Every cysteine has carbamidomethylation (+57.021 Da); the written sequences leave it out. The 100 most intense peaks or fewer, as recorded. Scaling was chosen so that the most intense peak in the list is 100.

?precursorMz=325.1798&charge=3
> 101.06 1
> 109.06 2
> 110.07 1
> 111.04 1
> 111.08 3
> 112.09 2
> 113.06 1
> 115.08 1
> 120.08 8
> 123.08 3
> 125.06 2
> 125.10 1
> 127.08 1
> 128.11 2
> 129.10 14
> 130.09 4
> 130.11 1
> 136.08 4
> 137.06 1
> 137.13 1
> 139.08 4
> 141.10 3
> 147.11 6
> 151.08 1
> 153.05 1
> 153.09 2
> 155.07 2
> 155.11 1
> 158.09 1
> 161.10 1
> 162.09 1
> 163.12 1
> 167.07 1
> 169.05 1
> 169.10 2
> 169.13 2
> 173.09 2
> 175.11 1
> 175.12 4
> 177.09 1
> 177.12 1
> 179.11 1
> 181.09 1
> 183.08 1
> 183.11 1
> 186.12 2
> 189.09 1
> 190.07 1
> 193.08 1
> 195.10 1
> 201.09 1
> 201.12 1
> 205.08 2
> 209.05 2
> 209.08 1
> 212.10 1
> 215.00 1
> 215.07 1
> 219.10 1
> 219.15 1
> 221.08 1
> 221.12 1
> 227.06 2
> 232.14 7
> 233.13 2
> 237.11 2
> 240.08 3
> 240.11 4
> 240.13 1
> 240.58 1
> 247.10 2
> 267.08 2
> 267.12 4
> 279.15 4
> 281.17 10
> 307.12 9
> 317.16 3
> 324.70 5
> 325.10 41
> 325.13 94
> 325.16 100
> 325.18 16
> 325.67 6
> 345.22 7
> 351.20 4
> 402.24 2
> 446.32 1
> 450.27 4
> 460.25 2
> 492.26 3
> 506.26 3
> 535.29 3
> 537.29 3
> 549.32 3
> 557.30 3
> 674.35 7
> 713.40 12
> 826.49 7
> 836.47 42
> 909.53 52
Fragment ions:
713.40,y6+
232.14,y2+
345.22,y3+
826.49,y7+
175.12,y1+
279.15,y5++
557.30,y5+
460.25,y4+
233.13,a2+
112.09,imm. R-NH3
158.09,y1-NH3+
Likeliest peptide: M[+15.9949]IRPDLGR (prob. 0.90)
Elemental formula: C40H72N14O12S
Monoisotopic mass: 972.5175 Da
Precursor error: +0.1 ppm
Share of listed intensity explained: 9%
Cleavages seen: 7 of 7
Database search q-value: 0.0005
Measured neutral mass: 972.518 Da
Residues whose order the peaks leave open: none

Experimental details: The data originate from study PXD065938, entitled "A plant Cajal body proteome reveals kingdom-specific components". Sample species: Nicotiana benthamiana. Proteins were digested with trypsin. Multiply charged fragments may be listed at their singly charged m/z, since the data were charge-deconvoluted.